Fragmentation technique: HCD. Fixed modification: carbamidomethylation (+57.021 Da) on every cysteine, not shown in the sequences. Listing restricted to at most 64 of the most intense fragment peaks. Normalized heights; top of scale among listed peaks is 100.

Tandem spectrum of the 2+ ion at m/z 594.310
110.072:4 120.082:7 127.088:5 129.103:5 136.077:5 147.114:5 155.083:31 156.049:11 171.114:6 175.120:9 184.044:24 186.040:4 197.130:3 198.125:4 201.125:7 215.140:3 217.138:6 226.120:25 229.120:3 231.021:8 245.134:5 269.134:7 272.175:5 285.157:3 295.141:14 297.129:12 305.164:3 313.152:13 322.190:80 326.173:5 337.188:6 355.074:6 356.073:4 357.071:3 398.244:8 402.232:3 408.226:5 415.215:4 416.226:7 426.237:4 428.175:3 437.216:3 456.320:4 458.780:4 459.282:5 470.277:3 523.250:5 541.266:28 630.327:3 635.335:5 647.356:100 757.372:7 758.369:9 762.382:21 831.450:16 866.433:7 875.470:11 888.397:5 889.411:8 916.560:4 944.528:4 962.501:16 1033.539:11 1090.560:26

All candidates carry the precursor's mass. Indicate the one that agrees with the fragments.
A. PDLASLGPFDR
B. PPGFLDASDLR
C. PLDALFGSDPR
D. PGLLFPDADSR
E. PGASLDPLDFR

E, peptide PGASLDPLDFR.

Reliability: secure
Fragment annotation: 175.12 y1, 322.19 y2, 437.22 y3, 647.36 y5, 762.38 y6, 875.47 y7, 962.50 y8, 1033.54 y9, 1090.56 y10, 155.08 b2, 226.12 b3, 313.15 b4, 426.24 b5, 541.27 b6, 866.43 b9, 305.16 y2-NH3, 630.33 y5-NH3, 295.14 b4-H2O, 408.23 b5-H2O, 523.25 b6-H2O, 127.09 a2, 198.13 a3, 285.16 a4, 398.24 a5, 201.13 internal SL, 229.12 internal LD, 326.17 internal LDP, 120.08 immonium F